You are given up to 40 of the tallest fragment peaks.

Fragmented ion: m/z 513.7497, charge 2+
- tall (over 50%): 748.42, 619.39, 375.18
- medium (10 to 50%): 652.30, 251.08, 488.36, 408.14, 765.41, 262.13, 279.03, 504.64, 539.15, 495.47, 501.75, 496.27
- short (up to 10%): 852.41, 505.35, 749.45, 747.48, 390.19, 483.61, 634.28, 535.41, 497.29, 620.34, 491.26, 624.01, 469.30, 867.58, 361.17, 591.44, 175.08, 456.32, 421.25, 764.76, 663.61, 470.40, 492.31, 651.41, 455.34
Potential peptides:
1. DYEMLLSR, probability 99%
Modifications: none | Formula: C44H71N11O15S | Monoisotopic mass: 1025.4852 Da | Mass error: -0.3 ppm | Backbone bonds with an ion: 7 of 7 | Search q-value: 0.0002 | Precursor neutral mass: 1025.485 Da | Stretches of unproven order: none
Matched peaks: 748.42 (y6), 619.39 (y5), 375.18 (y3), 652.30 (b5), 251.08 (a2), 488.36 (y4), 408.14 (b3), 765.41 (b6), 262.13 (y2), 279.03 (b2), 504.64 (precursor-H2O(2+)), 539.15 (b4), 852.41 (b7), 749.45 (y6 isotope), 747.48 (b6-H2O), 390.19 (b3-H2O), 634.28 (b5-H2O), 620.34 (y5 isotope), 175.08 (y1), 456.32 (y7(2+))

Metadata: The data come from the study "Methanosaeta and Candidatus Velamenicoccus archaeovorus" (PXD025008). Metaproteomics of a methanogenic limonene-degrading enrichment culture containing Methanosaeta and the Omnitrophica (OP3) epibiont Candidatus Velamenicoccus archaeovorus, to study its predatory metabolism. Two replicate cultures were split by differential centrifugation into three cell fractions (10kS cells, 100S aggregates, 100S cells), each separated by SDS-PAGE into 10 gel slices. Sample conditions: run type: fraction series; organism: Methanosaeta and Candidatus Velamenicoccus archaeovorus (enrichment culture); material: cells; medium: methanogenic medium with limonene as carbon source; extract: 10 000 S pellet (10kS cells); fraction: gel slice 01. Protease: trypsin. Fragmentation by CID; spectra measured on LTQ Orbitrap Velos. Fragment masses are of low resolution, good to about 0.5 m/z.